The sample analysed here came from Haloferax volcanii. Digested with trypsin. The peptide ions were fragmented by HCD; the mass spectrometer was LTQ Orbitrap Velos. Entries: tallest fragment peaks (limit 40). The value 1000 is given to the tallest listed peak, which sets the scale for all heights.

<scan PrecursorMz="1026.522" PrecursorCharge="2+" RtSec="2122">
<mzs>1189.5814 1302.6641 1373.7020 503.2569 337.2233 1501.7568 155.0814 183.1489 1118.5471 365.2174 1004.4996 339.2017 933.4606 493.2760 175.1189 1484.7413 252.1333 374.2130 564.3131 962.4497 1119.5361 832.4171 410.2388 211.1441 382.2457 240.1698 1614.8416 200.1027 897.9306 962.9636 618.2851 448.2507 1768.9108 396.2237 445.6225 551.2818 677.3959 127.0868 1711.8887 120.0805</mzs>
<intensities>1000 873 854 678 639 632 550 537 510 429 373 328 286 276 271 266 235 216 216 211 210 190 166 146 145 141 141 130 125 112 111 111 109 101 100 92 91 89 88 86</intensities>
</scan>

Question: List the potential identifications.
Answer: ADPGPIQALANATTLDEAQR
Confidence in the match: 0.99

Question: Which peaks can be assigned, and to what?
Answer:
mz,ion
175.1189,y1
374.2130,y3
503.2569,y4
618.2851,y5
832.4171,y7
933.4606,y8
1004.4996,y9
1118.5471,y10
1189.5814,y11
1302.6641,y12
1373.7020,y13
1501.7568,y14
1614.8416,y15
1711.8887,y16
1768.9108,y17
551.2818,b6
1484.7413,y14-NH3
127.0868,int(PG-CO)
155.0814,int(PG)
183.1489,int(PI-CO)
200.1027,int(QA)
211.1441,int(PI)
252.1333,int(PGP)
339.2017,int(PIQ)
365.2174,int(PGPI)
396.2237,int(GPIQ)
410.2388,int(PIQA)
493.2760,int(PGPIQ)
564.3131,int(PGPIQA)